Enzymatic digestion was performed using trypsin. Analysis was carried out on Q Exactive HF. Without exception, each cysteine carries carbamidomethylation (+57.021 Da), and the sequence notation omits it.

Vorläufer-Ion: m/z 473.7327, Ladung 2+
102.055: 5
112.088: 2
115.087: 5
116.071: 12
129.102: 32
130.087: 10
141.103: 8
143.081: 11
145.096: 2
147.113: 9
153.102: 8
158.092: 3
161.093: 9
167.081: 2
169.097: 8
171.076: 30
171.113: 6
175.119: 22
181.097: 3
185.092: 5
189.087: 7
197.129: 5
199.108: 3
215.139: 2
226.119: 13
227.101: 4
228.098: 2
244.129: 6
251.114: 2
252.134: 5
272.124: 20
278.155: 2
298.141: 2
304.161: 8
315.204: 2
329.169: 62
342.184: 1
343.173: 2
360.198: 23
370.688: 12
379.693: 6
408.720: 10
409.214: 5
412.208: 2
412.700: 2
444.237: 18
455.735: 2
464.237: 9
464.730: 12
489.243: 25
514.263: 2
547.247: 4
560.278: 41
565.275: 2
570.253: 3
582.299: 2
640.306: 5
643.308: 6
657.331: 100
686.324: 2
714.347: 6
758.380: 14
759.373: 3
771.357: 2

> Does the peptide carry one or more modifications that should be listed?
Modifications to report: none.

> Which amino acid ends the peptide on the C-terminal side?
Glycine, symbol G.

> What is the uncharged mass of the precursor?
945.451 Da = 2 × (m/z − 1.00728).

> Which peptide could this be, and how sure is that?
STTPAEQRG
Match confidence: very strong, 99%

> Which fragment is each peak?
m/z 102.055: immonium E
m/z 112.088: immonium R-NH3
m/z 141.103: int. PA-CO
m/z 161.093: a2
m/z 169.097: int. PA
m/z 171.076: b2-H2O
m/z 171.113: int. TP-CO
m/z 181.097: int. TP-H2O
m/z 189.087: b2
m/z 199.108: int. TP
m/z 272.124: b3-H2O
m/z 298.141: int. PAE
m/z 329.169: y6^2+
m/z 343.173: y3-NH3
m/z 360.198: y3
m/z 370.688: y7-H2O^2+
m/z 379.693: y7^2+
m/z 464.730: prec-H2O^2+
m/z 489.243: y4
m/z 560.278: y5
m/z 582.299: int. PAEQR
m/z 640.306: y6-NH3
m/z 657.331: y6
m/z 758.380: y7